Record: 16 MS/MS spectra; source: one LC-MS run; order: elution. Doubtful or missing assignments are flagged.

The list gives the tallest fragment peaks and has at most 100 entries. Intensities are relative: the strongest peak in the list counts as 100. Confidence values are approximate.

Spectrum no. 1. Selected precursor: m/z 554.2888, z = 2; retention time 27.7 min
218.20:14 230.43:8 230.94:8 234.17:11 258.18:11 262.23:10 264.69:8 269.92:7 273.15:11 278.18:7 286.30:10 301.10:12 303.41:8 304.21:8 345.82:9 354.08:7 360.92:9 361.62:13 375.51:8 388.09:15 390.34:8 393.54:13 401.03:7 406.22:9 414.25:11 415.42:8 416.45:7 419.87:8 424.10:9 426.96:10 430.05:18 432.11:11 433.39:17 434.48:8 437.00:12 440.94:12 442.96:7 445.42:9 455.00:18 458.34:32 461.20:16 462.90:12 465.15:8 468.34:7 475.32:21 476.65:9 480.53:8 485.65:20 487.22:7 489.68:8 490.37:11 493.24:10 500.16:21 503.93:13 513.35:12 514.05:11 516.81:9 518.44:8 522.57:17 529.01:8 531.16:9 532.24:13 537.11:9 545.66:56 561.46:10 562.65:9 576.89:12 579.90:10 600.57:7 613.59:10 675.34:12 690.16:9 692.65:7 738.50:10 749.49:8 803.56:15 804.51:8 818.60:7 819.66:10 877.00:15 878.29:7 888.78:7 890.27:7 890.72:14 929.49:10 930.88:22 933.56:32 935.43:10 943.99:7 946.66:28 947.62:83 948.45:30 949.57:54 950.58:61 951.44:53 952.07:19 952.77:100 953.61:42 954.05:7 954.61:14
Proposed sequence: [+304.2071]-QAENGER, probability 0.75; alternatively something else, probability 0.25
Measured neutral mass: 1106.563 Da
Explained peaks: 475.32 is y4, 675.34 is y6, 433.39 is b1, 933.56 is b6, 487.22 is b2-NH3, 545.66 is prec-H2O^2

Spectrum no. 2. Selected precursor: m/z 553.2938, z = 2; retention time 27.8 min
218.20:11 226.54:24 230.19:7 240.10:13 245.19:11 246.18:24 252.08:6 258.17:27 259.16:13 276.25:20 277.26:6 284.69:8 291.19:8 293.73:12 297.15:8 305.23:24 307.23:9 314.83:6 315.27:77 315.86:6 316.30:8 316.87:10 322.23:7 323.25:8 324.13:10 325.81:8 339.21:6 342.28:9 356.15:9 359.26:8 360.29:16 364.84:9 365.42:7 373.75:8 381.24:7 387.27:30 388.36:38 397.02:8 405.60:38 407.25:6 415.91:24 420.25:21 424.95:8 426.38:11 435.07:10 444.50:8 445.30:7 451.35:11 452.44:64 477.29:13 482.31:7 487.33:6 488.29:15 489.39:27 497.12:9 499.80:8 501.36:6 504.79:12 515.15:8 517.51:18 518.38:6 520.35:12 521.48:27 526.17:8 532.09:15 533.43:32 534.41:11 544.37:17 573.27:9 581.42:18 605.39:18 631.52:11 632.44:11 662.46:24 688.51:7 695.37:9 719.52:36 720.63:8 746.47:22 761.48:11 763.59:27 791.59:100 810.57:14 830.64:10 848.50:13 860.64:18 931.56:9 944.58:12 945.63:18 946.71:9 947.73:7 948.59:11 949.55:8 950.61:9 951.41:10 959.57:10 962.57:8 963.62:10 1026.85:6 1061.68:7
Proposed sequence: [+304.2071]-DPDEVAR, probability 0.50; alternatively something else, probability 0.50
Measured neutral mass: 1104.573 Da
Explained peaks: 246.18 is y2, 420.25 is b1, 517.51 is b2, 761.48 is b4, 860.64 is b5, 931.56 is b6, 489.39 is a2, 544.37 is prec-H2O^2, 518.38 is b2 13C

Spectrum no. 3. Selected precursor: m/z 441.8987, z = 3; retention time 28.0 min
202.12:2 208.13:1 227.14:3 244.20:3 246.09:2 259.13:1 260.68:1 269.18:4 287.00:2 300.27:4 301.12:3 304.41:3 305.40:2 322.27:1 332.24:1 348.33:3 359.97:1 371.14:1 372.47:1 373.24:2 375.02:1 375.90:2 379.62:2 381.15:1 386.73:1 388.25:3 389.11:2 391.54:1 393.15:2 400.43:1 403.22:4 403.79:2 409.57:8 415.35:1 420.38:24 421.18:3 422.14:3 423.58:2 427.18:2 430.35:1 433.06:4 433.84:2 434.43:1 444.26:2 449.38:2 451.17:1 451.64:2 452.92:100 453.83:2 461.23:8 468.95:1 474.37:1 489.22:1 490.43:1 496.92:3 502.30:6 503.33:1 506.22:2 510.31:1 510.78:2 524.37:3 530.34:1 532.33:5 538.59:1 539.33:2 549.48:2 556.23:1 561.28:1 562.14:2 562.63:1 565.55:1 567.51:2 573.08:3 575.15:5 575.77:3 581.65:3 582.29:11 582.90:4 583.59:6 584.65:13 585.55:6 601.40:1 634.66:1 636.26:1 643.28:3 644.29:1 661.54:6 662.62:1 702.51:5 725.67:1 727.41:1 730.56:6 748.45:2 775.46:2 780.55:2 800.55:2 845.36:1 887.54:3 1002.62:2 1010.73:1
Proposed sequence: [+304.2071]-DSREEVER, probability 0.95
Mods: a TMTpro tag on the N-terminus; Measured neutral mass: 1322.674 Da
Explained peaks: 304.41 is y2, 403.22 is y3, 532.33 is y4, 661.54 is y5, 409.57 is y6^2, 452.92 is y7^2, 420.38 is b1, 1002.62 is b6-H2O, 662.62 is y5 13C

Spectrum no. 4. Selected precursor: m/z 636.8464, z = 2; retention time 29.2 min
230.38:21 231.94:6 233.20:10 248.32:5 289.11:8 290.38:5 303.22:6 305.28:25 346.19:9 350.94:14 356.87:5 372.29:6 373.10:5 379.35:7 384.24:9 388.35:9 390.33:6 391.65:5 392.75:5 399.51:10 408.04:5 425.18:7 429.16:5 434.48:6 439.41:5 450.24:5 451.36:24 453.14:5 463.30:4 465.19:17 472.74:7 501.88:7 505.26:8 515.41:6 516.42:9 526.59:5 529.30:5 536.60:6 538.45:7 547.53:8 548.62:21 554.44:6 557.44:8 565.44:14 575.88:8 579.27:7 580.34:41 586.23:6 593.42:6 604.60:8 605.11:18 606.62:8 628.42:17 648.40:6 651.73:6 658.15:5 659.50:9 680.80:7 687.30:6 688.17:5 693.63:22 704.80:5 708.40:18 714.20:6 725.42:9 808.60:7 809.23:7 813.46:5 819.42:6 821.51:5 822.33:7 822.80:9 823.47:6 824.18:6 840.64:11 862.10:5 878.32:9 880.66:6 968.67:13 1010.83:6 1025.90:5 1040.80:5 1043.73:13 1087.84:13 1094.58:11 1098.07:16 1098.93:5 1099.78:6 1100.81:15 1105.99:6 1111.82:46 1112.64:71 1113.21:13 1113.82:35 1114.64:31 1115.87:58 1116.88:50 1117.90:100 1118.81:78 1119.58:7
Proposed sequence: unidentified
Measured neutral mass: 1271.678 Da

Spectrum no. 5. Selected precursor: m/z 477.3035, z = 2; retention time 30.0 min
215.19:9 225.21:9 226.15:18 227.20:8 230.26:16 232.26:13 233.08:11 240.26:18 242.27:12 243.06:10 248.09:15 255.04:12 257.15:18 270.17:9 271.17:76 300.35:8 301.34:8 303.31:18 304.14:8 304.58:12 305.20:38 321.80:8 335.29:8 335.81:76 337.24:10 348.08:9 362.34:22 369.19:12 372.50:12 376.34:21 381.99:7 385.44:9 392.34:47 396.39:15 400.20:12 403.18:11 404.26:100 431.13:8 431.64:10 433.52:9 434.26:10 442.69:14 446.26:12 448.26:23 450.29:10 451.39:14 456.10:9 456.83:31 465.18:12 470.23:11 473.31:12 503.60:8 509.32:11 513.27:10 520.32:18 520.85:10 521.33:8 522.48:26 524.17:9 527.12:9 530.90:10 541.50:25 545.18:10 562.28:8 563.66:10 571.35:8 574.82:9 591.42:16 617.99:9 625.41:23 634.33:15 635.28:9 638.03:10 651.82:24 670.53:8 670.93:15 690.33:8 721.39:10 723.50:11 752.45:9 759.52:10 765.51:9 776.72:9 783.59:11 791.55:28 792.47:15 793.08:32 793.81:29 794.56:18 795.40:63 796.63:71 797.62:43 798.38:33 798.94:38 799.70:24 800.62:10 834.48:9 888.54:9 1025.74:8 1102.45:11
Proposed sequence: unidentified
Measured neutral mass: 952.592 Da

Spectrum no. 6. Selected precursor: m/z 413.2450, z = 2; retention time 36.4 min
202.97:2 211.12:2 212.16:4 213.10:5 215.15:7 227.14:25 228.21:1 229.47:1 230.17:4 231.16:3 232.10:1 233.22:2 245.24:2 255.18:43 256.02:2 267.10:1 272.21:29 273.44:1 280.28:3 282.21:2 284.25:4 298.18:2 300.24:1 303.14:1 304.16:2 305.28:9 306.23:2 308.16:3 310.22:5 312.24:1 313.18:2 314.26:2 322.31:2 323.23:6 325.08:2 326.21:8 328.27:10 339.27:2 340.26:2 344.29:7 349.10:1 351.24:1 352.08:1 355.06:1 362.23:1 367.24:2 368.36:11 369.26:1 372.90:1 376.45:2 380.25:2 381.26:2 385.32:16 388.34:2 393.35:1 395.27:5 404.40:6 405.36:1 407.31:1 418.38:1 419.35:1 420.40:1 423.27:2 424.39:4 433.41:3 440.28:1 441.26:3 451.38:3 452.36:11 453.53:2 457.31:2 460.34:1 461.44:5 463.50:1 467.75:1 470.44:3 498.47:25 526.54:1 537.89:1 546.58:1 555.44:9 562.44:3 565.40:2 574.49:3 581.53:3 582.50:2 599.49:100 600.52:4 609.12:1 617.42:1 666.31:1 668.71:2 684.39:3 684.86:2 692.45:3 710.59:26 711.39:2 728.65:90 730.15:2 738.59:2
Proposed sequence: no peptide assigned
Measured neutral mass: 824.475 Da

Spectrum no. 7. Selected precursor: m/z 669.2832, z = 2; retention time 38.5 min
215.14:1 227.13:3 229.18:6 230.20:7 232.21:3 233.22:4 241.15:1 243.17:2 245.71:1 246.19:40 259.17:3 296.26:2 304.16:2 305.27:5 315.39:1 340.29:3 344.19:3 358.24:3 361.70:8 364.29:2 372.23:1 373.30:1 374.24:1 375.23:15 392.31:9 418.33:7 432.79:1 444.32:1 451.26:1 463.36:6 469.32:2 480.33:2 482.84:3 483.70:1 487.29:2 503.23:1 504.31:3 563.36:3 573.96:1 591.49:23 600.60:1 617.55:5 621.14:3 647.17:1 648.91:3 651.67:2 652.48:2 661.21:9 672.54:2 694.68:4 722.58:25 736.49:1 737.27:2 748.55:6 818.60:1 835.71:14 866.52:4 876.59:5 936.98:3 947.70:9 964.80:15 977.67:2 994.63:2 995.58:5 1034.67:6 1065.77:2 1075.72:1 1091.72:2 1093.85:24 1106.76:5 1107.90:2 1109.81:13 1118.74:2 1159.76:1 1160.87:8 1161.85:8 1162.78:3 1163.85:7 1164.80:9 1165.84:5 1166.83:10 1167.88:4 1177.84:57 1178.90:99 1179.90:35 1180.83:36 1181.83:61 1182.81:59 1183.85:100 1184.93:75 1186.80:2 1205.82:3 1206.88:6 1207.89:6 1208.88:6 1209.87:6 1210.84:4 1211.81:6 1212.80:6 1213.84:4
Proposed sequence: [+42.0106]-SDVEENNFEGR, probability 0.30; alternatively something else, probability 0.70
Measured neutral mass: 1336.552 Da
Explained peaks: 232.21 is y2, 227.13 is b2-H2O, 661.21 is prec-NH3^2

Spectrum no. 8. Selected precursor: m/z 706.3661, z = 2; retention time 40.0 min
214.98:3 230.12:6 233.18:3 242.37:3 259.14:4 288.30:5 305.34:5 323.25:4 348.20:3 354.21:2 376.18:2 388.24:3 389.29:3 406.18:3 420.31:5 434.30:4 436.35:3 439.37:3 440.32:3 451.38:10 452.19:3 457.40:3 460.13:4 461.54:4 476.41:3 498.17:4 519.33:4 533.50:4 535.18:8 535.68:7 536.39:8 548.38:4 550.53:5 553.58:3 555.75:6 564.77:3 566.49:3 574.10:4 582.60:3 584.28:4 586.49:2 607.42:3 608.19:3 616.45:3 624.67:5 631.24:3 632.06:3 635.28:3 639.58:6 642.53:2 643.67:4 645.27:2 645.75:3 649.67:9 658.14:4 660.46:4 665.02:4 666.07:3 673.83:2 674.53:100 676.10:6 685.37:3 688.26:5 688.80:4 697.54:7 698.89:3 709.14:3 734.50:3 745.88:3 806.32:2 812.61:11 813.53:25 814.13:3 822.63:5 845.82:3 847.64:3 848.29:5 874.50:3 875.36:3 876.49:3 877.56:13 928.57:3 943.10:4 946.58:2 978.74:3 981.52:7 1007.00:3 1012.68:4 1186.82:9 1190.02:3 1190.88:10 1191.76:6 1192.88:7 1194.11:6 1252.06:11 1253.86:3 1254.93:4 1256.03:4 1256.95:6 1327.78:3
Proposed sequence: no peptide assigned
Measured neutral mass: 1410.718 Da

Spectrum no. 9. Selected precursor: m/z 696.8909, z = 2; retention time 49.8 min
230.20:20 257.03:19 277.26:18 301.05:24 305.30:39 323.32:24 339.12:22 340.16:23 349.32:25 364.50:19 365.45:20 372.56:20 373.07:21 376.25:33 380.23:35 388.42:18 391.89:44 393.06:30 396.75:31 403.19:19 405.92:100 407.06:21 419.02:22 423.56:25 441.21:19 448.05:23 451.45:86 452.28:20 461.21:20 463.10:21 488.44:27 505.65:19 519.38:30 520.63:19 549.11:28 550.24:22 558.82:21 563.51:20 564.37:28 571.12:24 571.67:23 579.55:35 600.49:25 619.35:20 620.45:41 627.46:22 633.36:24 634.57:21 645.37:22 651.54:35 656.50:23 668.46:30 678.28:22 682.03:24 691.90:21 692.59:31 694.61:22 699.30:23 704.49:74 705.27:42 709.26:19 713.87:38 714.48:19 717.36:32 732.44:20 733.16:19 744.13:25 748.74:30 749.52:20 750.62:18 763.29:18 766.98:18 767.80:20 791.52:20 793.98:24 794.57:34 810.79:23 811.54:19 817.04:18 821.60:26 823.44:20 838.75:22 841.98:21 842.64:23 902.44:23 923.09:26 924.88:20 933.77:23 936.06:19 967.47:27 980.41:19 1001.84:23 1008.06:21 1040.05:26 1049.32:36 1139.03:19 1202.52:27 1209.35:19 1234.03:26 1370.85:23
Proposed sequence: unassigned
Measured neutral mass: 1391.767 Da

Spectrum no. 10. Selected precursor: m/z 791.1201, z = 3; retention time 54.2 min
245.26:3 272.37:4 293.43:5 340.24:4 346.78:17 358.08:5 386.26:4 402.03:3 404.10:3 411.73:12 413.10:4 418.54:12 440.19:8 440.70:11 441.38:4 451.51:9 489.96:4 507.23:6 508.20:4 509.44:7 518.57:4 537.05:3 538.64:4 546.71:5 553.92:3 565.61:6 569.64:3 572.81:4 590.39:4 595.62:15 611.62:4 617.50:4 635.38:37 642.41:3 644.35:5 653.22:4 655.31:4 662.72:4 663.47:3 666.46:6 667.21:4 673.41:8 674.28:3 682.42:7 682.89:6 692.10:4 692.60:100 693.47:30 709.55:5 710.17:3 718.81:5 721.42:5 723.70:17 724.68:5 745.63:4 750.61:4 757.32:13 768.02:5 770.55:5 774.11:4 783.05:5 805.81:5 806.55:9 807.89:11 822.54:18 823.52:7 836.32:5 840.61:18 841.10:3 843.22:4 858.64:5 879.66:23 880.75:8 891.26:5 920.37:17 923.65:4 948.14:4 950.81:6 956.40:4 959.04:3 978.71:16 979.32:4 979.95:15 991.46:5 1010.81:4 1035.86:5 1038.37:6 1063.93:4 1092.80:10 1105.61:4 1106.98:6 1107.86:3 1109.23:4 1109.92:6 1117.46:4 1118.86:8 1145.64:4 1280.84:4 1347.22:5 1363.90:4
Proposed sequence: unknown
Measured neutral mass: 2370.338 Da

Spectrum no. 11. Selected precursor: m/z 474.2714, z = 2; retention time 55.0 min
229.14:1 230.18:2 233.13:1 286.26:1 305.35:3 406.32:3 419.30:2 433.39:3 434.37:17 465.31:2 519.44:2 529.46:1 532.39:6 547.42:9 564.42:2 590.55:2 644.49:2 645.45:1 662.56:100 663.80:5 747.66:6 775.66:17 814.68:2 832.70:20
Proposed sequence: unassigned
Measured neutral mass: 946.528 Da

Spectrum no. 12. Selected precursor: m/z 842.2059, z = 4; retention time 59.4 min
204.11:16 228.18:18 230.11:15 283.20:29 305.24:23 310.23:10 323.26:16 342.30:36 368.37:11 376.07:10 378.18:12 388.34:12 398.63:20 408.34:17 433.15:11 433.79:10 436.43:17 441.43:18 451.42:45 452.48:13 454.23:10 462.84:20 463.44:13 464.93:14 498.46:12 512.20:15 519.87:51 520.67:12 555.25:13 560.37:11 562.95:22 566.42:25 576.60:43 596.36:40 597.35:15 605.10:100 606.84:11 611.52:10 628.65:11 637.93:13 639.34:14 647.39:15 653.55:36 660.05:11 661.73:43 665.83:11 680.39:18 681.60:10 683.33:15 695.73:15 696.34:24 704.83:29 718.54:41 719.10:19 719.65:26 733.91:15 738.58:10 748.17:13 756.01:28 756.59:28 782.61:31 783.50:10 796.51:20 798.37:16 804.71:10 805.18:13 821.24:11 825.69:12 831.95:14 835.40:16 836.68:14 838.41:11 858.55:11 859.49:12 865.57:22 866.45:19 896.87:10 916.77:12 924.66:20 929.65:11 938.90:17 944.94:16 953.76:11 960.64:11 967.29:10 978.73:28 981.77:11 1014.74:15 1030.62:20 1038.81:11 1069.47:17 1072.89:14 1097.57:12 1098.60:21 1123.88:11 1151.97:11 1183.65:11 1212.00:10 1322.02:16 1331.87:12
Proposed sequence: no reliable match
Measured neutral mass: 3364.794 Da

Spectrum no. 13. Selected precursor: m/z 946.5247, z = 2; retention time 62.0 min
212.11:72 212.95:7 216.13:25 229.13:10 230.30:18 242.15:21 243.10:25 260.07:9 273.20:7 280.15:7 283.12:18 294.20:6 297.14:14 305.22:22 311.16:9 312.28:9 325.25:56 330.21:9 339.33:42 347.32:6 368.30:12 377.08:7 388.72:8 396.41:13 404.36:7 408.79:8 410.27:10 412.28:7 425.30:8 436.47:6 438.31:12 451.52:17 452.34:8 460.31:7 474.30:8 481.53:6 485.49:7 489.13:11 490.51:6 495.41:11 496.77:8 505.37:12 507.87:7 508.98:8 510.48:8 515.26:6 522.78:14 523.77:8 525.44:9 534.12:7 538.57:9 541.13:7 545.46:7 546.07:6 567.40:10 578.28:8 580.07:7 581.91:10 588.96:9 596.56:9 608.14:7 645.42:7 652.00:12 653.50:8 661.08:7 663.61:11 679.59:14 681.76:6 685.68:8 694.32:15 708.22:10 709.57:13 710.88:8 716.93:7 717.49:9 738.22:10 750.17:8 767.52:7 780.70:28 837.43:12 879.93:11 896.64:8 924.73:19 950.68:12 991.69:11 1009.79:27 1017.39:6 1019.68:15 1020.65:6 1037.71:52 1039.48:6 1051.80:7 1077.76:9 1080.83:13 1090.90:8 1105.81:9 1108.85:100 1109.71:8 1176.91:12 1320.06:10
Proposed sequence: none found
Measured neutral mass: 1891.035 Da

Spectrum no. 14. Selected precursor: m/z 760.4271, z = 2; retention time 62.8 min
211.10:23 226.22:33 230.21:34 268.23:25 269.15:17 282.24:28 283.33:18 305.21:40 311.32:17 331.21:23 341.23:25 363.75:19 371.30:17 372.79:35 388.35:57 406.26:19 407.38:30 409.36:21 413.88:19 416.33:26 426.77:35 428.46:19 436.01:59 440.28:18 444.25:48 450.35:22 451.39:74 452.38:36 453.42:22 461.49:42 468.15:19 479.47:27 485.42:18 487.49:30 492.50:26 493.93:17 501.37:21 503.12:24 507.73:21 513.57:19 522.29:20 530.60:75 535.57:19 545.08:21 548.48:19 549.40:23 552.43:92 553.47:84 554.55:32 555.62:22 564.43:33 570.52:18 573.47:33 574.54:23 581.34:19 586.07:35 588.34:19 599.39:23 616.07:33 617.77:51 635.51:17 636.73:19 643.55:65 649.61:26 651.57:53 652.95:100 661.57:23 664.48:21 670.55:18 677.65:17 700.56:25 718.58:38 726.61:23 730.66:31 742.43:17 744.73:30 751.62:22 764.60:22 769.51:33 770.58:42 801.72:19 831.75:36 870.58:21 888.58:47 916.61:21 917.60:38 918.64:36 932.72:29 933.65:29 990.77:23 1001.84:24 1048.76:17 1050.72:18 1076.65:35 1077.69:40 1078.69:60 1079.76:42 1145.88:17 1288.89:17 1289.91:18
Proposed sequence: none found
Measured neutral mass: 1518.840 Da

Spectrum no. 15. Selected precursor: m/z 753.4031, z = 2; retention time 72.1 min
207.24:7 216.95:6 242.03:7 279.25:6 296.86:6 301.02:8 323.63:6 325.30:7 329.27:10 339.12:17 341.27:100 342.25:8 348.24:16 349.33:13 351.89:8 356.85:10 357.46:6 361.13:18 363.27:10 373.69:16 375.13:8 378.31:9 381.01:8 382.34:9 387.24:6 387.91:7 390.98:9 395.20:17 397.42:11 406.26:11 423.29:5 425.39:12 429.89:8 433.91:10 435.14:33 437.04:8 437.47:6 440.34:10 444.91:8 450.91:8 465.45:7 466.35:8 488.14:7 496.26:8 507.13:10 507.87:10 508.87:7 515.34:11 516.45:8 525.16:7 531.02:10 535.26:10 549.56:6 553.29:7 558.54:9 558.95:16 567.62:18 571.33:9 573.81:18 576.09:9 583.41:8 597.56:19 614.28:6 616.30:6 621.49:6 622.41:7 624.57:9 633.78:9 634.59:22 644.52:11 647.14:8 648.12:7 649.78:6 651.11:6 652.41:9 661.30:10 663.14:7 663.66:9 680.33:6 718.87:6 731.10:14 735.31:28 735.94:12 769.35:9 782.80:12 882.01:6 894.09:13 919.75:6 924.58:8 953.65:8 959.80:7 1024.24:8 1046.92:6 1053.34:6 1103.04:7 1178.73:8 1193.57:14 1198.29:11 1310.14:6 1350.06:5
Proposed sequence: not identified
Measured neutral mass: 1504.792 Da

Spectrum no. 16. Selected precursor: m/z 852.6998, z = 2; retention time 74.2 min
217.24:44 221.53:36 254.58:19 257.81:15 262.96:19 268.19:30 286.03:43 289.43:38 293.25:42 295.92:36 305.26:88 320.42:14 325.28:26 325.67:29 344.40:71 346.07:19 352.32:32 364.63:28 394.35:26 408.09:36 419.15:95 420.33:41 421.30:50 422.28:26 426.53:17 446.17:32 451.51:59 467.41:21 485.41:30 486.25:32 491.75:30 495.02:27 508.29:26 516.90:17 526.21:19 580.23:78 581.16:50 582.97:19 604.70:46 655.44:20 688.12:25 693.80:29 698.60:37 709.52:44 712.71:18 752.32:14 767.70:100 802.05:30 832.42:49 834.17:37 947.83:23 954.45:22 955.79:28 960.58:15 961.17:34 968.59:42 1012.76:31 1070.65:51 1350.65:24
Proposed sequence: no reliable match
Measured neutral mass: 1703.385 Da

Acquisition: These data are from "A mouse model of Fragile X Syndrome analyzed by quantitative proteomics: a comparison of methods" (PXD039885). In terms of species, the sample is from Mus musculus. Sample conditions: material: cerebellum; tmt mix: wild type and Fmr1 knockout. Enzyme used for proteolysis: trypsin. Fragmentation by HCD; spectra measured on Orbitrap Eclipse. The fragment scans are low resolution (about ±0.5 m/z).